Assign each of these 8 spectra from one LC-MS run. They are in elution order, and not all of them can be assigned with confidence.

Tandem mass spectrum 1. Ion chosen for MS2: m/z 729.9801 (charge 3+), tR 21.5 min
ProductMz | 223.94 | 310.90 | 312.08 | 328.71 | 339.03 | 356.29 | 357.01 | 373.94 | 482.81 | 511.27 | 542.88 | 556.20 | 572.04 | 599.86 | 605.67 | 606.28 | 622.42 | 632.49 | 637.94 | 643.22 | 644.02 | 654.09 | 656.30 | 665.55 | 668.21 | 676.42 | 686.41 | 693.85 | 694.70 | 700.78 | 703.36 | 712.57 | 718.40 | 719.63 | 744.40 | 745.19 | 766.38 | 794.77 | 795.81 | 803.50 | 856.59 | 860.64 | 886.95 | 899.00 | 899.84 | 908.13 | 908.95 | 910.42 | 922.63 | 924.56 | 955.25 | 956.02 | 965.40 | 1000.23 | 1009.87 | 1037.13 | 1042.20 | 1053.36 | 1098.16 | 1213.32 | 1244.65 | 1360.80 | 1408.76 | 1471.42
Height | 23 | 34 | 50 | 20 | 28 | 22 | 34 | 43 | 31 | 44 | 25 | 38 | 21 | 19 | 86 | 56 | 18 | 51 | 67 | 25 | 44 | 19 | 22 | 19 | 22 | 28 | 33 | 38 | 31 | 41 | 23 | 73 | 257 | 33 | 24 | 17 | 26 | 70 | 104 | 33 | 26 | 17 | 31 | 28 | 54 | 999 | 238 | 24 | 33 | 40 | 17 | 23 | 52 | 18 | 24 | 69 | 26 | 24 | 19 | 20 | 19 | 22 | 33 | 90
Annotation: y6 = 686.41, y8 +HS = 910.42, y9 2+ +C[+71.0371] = 542.88, y12 2+ +SGG = 643.22, y13 2+ +T = 693.85, y14 2+ +T = 744.40, y15 2+ +T = 794.77, y17 2+ +PE = 908.13, y17 3+ = 605.67, y20 2+ +GSN = 1037.13, b18 2+ = 922.63, b4-NH3 = 357.01
Proposed peptides:
* N[+0.9840]GSNPETTTSGGC[+71.0371]HSPEDTPK (tentative)
* NGSN[+0.9840]PETTTSGGC[+71.0371]HSPEDTPK (speculative)
The peaks do not settle the modification site.

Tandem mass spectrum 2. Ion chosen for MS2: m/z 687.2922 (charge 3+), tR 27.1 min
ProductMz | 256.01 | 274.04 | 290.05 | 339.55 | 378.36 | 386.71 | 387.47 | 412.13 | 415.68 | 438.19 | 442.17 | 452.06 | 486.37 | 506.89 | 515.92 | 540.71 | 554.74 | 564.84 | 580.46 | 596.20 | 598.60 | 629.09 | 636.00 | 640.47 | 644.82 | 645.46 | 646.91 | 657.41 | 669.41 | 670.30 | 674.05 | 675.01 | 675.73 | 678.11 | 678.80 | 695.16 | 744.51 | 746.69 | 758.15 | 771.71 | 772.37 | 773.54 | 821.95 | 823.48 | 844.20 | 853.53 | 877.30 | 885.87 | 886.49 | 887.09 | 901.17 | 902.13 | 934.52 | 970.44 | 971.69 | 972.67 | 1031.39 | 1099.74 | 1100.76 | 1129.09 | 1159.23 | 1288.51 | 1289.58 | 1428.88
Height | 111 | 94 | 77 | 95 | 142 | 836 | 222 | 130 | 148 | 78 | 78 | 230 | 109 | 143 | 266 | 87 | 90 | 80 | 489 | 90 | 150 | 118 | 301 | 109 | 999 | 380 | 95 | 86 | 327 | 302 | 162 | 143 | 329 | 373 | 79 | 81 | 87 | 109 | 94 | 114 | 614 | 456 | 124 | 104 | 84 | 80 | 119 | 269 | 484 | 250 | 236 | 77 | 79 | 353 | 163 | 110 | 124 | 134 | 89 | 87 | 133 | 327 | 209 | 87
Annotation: y7 = 886.49, y11 = 1288.51, y11 2+ = 644.82, b7 = 772.37, b7 2+ = 386.71, b12 2+ = 645.46, b15 2+ +S(ph)DD = 844.20, b16 2+ +N = 901.17, y8-H3PO4 2+ = 438.19
Proposed peptides:
* GETQVKEAEDSDS(ph)DDNIK (fair)
* GETQVKEAEDS(ph)DSDDNIK (speculative)
The peaks do not settle the modification site.

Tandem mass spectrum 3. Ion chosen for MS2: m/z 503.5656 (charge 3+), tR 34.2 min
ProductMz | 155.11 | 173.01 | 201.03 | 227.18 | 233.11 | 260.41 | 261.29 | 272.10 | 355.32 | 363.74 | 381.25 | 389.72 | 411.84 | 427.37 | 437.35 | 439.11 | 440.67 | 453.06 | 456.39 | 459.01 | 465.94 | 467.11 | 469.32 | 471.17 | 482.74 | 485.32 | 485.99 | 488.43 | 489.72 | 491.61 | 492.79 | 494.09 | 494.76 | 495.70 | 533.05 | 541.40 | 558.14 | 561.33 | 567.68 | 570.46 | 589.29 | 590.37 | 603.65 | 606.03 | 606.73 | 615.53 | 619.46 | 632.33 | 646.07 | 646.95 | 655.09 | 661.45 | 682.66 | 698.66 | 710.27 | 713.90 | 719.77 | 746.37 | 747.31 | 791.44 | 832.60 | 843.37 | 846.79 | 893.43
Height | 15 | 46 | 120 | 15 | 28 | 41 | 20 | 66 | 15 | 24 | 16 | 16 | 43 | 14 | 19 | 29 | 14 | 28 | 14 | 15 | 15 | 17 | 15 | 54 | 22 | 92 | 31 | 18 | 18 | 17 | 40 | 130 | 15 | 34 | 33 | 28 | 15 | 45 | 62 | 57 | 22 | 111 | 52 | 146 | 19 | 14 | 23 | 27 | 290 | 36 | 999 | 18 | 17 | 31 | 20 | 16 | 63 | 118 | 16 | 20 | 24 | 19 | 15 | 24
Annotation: b5 = 632.33, b6 +N = 746.37, b6 iso1 = 747.31
Proposed peptides:
* WQTESNDKENEK via the M+1 peak (speculative)

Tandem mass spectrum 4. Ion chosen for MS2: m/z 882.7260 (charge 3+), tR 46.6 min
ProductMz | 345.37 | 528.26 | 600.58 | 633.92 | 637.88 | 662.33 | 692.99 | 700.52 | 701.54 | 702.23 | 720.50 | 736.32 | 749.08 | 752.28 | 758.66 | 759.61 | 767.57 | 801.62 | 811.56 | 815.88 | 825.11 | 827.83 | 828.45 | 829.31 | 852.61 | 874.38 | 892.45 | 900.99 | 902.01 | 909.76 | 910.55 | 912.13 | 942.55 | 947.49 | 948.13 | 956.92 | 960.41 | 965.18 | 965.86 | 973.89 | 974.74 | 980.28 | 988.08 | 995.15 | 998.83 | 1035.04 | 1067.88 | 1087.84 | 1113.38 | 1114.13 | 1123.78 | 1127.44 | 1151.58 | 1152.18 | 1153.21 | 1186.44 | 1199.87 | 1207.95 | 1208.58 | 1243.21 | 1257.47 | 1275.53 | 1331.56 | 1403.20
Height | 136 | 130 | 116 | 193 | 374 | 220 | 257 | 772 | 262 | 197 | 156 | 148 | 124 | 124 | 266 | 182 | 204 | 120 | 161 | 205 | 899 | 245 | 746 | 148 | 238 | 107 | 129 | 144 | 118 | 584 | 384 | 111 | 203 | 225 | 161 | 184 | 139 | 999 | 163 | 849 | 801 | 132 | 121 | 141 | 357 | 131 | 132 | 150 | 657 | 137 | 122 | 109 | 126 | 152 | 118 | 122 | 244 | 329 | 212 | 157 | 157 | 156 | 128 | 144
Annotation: y3 +IGR = 345.37, y6 +PEE = 700.52, y7 +Q = 828.45, y9 +GI = 998.83, y10 +N(deam) = 1113.38, b12 2+ = 637.88, b13 2+ +Q = 702.23, b15 2+ +MN(deam) = 825.11, b17 2+ +GI = 909.76, b18 2+ +Q = 973.89, b21 2+ +PEE = 1151.58, b22 2+ +I = 1207.95, y7-NH3 = 811.56, b6-H2O = 662.33, b13-H2O 2+ = 692.99, b14-H2O 2+ = 758.66, b18-H2O 2+ = 965.18, b14 2+ or b7 = 767.57, y6 iso1 = 701.54, y7 iso1 = 829.31
Proposed peptides:
* DNQHQGSYSEGAQMN(deam)GIQPEEIGR (fair)
* DN(deam)QHQGSYSEGAQMNGIQPEEIGR (speculative)
The peaks do not settle the modification site.

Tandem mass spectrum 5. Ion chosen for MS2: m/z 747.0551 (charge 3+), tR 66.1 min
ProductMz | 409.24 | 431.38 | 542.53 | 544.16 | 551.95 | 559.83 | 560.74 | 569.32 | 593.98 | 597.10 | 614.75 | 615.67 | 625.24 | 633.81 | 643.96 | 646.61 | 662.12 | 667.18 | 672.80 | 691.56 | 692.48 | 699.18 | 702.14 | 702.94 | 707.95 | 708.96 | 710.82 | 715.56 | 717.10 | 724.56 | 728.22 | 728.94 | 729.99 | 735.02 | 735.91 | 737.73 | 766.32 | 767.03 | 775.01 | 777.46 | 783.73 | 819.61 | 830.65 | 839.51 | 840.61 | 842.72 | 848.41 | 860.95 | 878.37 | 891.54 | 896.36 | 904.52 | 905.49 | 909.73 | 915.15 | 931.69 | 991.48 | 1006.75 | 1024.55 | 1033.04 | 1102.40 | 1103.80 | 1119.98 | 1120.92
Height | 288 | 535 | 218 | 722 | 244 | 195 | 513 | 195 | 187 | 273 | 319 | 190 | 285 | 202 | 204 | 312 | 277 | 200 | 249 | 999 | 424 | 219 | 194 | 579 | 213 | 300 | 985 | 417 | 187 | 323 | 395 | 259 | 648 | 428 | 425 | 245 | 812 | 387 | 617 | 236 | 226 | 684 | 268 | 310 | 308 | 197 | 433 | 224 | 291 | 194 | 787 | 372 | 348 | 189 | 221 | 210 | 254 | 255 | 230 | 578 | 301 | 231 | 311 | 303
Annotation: -
Proposed peptides: none found

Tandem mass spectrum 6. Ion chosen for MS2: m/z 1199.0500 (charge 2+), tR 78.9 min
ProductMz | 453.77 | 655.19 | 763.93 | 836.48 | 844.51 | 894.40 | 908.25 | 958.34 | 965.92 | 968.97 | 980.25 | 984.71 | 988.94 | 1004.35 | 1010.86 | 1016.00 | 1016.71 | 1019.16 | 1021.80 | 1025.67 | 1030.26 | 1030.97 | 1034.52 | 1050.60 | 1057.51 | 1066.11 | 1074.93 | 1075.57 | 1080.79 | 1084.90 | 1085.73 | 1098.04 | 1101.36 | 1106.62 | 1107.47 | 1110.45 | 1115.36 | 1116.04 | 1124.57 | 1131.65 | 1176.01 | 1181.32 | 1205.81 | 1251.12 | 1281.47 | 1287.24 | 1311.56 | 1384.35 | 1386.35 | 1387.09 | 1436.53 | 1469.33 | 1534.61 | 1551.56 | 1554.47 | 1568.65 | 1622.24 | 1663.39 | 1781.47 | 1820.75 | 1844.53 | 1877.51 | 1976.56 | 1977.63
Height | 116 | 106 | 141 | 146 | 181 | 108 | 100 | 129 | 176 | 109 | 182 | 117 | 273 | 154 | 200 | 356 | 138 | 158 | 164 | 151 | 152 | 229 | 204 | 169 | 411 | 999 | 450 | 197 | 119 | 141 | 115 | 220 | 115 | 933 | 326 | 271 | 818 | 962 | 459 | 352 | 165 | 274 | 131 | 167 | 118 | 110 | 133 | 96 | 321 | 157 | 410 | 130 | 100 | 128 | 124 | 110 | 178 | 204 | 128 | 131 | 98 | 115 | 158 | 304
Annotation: y10 = 1110.45, b8 = 980.25, b11 +GSY = 1287.24, b12 +V = 1386.35, b16 = 1877.51, b17 +V = 1976.56, b17 2+ = 988.94, b19 2+ +AT = 1074.93, b9-H2O = 1019.16, b20 2+ or b10 = 1124.57
Proposed peptides:
* YNYHLDSSGSYVFENTVATVM (tentative)

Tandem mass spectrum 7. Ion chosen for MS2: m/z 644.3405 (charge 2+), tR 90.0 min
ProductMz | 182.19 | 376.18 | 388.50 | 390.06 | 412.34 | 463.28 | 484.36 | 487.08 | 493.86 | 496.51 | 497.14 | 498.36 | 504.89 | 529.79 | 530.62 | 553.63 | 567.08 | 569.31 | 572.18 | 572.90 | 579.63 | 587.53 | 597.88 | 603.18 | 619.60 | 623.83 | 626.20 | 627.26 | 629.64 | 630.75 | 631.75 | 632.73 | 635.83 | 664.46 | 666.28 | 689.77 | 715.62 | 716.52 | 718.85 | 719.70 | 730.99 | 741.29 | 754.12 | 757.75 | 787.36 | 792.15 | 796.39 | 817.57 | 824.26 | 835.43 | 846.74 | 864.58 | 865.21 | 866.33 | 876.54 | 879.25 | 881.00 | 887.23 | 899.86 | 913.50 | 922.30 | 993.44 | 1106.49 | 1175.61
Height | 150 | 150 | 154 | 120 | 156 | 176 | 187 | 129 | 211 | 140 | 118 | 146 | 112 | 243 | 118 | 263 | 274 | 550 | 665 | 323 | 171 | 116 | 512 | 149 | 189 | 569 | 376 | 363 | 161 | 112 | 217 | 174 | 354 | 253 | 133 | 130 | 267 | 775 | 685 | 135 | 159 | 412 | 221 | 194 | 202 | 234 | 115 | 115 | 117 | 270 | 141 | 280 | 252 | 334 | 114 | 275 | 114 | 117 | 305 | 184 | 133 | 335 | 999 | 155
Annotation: y4 = 572.18, b5 = 569.31, b8 +FNY = 993.44, b9 +I = 1106.49
Proposed peptides:
* IVQDIFNYIY (tentative)

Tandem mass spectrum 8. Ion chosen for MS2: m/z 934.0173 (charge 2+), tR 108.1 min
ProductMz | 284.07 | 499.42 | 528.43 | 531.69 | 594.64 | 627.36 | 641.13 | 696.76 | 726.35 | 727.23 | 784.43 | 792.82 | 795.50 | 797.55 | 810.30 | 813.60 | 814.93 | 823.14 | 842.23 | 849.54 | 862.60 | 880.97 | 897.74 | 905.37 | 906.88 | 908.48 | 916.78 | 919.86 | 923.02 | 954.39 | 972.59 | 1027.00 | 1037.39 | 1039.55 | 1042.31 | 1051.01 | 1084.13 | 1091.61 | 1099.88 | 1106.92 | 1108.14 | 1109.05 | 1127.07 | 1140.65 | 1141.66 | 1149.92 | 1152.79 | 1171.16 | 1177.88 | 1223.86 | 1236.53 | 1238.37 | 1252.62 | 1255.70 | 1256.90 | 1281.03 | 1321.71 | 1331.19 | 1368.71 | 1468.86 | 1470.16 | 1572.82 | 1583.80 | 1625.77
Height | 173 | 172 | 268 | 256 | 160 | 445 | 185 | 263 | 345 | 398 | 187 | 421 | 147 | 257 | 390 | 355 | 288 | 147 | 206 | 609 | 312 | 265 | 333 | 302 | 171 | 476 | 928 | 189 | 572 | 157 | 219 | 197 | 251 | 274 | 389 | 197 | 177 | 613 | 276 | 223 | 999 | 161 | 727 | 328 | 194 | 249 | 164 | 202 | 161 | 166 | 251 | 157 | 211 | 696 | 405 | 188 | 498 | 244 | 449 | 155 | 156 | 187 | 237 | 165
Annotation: y5 = 627.36, y6 +V = 726.35, y7 +S = 813.60, y9 +LL = 1039.55, y10 +T = 1140.65, y11 +D = 1255.70, y12 +I = 1368.71, y14 +NT = 1583.80, y14 2+ = 792.82, y16 2+ +IL = 905.37, b5 = 499.42, b11 = 1141.66, b14 +VVE = 1468.86, y7-H2O = 795.50, y2 or b3 = 284.07
Proposed peptides:
* GILNTIDTLLSVVEDHK (firm)

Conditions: The sample analysed here came from Homo sapiens. The digesting enzyme was trypsin. The peptide ions were fragmented by CID; the mass spectrometer was LTQ Orbitrap. Fragment m/z values are accurate only to about 0.5.